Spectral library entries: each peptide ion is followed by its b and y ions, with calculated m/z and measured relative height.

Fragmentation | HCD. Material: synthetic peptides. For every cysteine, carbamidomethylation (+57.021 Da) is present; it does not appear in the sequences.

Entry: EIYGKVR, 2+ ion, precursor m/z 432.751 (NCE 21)
* 175.119 = 713 y1+
* 243.134 = 3242 b2+
* 274.187 = 804 y2+
* 311.687 = 4854 y5++
* 368.229 = 1691 y6++
* 402.282 = 507 y3+
* 406.197 = 598 b3+
* 459.304 = 3521 y4+
* 622.367 = 10000 y5+

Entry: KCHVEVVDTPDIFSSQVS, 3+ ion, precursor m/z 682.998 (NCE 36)
* 106.050 = 2423 y1+
* 205.118 = 3445 y2+
* 327.655 = 1076 b5++
* 377.189 = 1580 b6++
* 426.192 = 670 b3+
* 426.723 = 920 b7++
* 484.237 = 1491 b8++
* 525.260 = 1196 b4+
* 534.761 = 3214 b9++
* 640.801 = 10000 b11++
* 654.303 = 2032 b5+
* 654.309 = 2032 y6+
* 697.343 = 6402 b12++
* 753.371 = 2820 b6+
* 770.877 = 1804 b13++
* 852.440 = 1595 b7+
* 967.467 = 1424 b8+
* 1068.514 = 2202 b9+
* 1280.594 = 802 b11+

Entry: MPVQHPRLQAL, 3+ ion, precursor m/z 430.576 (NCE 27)
* 132.102 = 1265 y1+
* 203.139 = 441 y2+
* 328.169 = 114 b3+
* 349.221 = 128 y6++
* 417.751 = 390 y7++
* 423.724 = 112 b7++
* 481.780 = 431 y8++
* 531.314 = 1051 y9++
* 544.295 = 1159 b9++
* 579.841 = 10000 y10++
* 593.286 = 118 b5+
* 600.383 = 123 y5+
* 697.436 = 2515 y6+
* 834.494 = 1197 y7+
* 962.553 = 779 y8+